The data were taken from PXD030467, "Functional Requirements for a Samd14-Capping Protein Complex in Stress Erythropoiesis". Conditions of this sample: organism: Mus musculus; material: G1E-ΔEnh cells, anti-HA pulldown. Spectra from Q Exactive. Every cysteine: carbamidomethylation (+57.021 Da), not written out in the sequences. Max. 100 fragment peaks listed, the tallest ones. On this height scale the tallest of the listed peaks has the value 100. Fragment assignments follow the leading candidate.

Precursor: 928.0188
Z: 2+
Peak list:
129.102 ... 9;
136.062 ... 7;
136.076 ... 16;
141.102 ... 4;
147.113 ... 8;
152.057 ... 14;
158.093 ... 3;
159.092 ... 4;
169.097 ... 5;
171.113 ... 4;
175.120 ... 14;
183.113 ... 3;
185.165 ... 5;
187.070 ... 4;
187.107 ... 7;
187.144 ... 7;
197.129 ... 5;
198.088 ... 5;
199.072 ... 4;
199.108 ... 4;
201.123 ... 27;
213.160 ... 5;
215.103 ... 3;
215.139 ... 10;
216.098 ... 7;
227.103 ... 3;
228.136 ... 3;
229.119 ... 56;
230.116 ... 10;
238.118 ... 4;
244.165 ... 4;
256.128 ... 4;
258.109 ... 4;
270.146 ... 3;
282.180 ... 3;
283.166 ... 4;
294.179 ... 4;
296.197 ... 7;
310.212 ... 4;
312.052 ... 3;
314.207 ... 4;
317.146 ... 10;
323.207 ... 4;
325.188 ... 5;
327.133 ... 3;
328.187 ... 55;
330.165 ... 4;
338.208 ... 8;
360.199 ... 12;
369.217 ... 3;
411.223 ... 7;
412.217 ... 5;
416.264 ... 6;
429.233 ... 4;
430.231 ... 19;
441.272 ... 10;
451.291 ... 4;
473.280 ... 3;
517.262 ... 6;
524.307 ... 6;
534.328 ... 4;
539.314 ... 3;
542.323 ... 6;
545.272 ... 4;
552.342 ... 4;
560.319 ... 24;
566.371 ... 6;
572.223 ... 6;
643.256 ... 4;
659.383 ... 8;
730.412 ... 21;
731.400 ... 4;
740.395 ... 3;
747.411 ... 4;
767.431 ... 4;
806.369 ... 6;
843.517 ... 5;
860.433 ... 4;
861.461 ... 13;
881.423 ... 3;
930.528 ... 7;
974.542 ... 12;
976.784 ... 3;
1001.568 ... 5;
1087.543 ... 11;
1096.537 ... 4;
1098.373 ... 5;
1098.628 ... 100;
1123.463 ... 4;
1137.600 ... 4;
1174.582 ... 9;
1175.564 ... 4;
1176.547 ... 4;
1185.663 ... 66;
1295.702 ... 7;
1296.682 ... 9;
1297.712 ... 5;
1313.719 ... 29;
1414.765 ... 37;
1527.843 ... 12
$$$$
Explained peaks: 175.120 y1 +R, 360.199 y3 +GQ, 473.280 y4 +L, 560.319 y5 +S, 659.383 y6 +V, 730.412 y7 +A, 843.517 y8 +L, 930.528 y9 +S, 1001.568 y10 +A, 1098.628 y11 +P, 1185.663 y12 +S, 1313.719 y13 +Q, 1414.765 y14 +T, 1527.843 y15 +L, 229.119 b2 +N(+0.98)I, 328.187 b3 +V, 441.272 b4 +L, 542.323 b5 +T, 1295.702 b13, 158.093 y1-NH3, 1296.682 y13-NH3, 524.307 b5-H2O, 740.395 b7-NH3, 201.123 a2, 141.102 internal PA-CO, 169.097 internal PA, 171.113 internal AV, 185.165 internal IV-CO, 187.107 internal VS, 187.144 internal LT-CO, 197.129 internal LT-H2O, 198.088 internal QS-H2O, 213.160 internal IV, 215.139 internal LT, 216.098 internal QS, 230.116 internal TQ, 238.118 internal SPA-H2O, 256.128 internal SPA, 296.197 internal VLT-H2O, 314.207 internal VLT, 317.146 internal TQS, 369.217 internal PASL, 430.231 internal LTQS, 539.314 internal PASLAV
What it could be:
- N(+0.98)IVLTQSPASLAVSLGQR | 0.99
Modified residues: deamidation on N1
Elemental formula: C80H139N23O27
Monoisotopic mass: 1854.0211 Da
Explained intensity: 69%
Backbone bonds with an ion: 15 of 17